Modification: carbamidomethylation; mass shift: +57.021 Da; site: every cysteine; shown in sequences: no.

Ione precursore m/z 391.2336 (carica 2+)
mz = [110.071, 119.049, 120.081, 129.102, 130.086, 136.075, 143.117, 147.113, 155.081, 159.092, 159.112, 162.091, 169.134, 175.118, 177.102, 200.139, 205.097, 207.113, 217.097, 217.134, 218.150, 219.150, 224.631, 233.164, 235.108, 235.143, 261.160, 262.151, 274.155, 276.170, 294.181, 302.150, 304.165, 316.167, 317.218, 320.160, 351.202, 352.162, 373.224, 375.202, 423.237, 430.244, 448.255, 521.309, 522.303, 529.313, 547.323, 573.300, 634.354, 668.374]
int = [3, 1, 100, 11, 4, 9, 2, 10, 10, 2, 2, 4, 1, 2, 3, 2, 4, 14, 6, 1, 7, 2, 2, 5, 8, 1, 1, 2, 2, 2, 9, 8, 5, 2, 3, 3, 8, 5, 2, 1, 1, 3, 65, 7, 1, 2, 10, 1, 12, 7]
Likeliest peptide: IFGFVAK (95%)
Modifications: none; Formula: C40H60N8O8; Calculated monoisotopic mass: 780.4534 Da; Mass error: -1.0 ppm; Residues the ladder does not order: G3-F4
Assigned peaks:
120.081 imm. F
129.102 y1-H2O
147.113 y1
218.150 y2
521.309 y5
668.374 y6
233.164 a2
352.162 int(FGF)
304.165 int(GFV)
130.086 y1-NH3
317.218 y3
200.139 y2-H2O
375.202 int(GFVA)
261.160 b2

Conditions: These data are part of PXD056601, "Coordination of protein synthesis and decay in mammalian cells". Organism of origin: Mus musculus. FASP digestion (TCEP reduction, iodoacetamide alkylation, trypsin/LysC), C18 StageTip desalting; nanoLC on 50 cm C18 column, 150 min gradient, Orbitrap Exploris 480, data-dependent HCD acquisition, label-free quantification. Protease for the digest: trypsin. Acquisition: HCD on Orbitrap Exploris 480.